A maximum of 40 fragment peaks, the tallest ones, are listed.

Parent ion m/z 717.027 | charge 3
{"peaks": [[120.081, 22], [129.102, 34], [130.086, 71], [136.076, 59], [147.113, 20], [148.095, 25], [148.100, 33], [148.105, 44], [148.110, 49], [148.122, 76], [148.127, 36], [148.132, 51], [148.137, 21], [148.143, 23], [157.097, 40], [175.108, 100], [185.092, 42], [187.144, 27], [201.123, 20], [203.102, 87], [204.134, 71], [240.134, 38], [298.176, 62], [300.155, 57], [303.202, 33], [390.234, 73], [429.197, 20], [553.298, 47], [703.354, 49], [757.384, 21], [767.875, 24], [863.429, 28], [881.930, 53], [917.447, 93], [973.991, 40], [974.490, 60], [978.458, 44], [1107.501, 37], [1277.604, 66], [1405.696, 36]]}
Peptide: TTIADIEKGLEDFYYSVGK
Probability correct: 99%
PTMs: none | Chemical formula: C98H149N21O33 | Theoretical neutral mass: 2148.0627 Da | Explained intensity: 75% | Backbone bonds with an ion: 14 of 18 | Species: Escherichia coli | Order not shown by the fragments: D5-I6, G9-L10, F13-Y14
Fragment assignments: 120.081 -> immonium F | 129.102 -> y1-H2O | 130.086 -> y1-NH3 | 136.076 -> immonium Y | 147.113 -> y1 | 157.097 -> int(VG) | 175.108 -> a2 | 185.092 -> b2-H2O | 203.102 -> b2 | 204.134 -> y2 | 298.176 -> b3-H2O | 300.155 -> int(IAD) | 303.202 -> y3 | 390.234 -> y4 | 429.197 -> int(ADIE) | 553.298 -> y5 | 703.354 -> y12++ | 767.875 -> y13++ | 863.429 -> y7 | 881.930 -> y15++ | 917.447 -> y16++ | 973.991 -> y17++ | 974.490 -> y17++ iso1 | 978.458 -> y8 | 1107.501 -> y9 | 1277.604 -> y11 | 1405.696 -> y12

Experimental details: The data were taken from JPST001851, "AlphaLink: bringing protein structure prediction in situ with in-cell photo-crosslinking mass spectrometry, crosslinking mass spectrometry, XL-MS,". Sample: Escherichia coli. Sample details: run type: fraction series; strain: K12; material: cells; treatment: photo-leucine labelling and in-cell UV crosslinking; dose: 0.75 mM photo-leucine; time: 22 h growth; medium: M9 minimal medium with 0.2% glucose; extract: membrane fraction, crosslinked peptides enriched by SCX and SEC; fraction: SCX20_SEC6. Proteolytic enzyme: trypsin. The instrument was Orbitrap Fusion Lumos.